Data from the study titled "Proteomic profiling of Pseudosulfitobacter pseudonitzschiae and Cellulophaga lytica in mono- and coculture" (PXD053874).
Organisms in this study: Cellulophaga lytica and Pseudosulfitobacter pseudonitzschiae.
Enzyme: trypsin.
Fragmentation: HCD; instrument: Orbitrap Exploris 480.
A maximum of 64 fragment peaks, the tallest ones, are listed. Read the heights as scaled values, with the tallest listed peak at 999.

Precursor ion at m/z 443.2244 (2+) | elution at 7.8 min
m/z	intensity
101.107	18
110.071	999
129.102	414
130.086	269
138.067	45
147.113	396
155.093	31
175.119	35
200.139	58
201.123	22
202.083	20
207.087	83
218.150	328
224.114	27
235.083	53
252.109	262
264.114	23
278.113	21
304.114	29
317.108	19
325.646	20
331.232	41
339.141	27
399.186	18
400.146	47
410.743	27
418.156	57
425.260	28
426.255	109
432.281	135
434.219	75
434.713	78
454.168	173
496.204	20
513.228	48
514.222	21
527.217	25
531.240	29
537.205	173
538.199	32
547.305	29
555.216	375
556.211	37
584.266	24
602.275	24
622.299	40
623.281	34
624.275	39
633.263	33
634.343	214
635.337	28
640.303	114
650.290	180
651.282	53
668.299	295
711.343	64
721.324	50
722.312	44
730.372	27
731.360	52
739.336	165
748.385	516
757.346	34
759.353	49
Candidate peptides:
1) HNSDTLAK	99%
Chemical formula: C36H60N12O14; Theoretical neutral mass: 884.4352 Da; Mass error: -1.1 ppm; Matched intensity: 86%; Cleavages seen: 7 of 7; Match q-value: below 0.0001; Protein match: Phosphoglucomutase/phosphomannomutase alpha/beta/alpha domain I (Celly_2561, F0RIN4); Residues: 96-103; Species: Cellulophaga lytica; Measured neutral mass: 884.434 Da; Residues whose order the peaks leave open: none
Annotated peaks: 110.071 = H immonium, 748.385 = y(7), 129.102 = y(1)-H2O, 147.113 = y(1), 555.216 = b(5), 218.150 = y(2), 668.299 = b(6), 130.086 = y(1)-NH3, 252.109 = b(2), 634.343 = y(6), 650.290 = b(6)-H2O, 454.168 = b(4), 537.205 = b(5)-H2O, 739.336 = b(7), 432.281 = y(4), 640.303 = a(6), 434.713 = prec-NH3^2+, 434.219 = prec-H2O^2+, 711.343 = a(7), 200.139 = y(2)-H2O, 418.156 = int(NSDT), 235.083 = b(2)-NH3, 731.360 = y(7)-NH3, 721.324 = b(7)-H2O, 722.312 = b(7)-NH3, 331.232 = y(3), 304.114 = int(SDT), 547.305 = y(5), 224.114 = a(2), 339.141 = b(3), 730.372 = y(7)-H2O, 527.217 = a(5), 201.123 = y(2)-NH3, 278.113 = b(5)^2+, 325.646 = b(6)-H2O^2+, 202.083 = int(NS), 317.108 = int(NSD), 101.107 = K immonium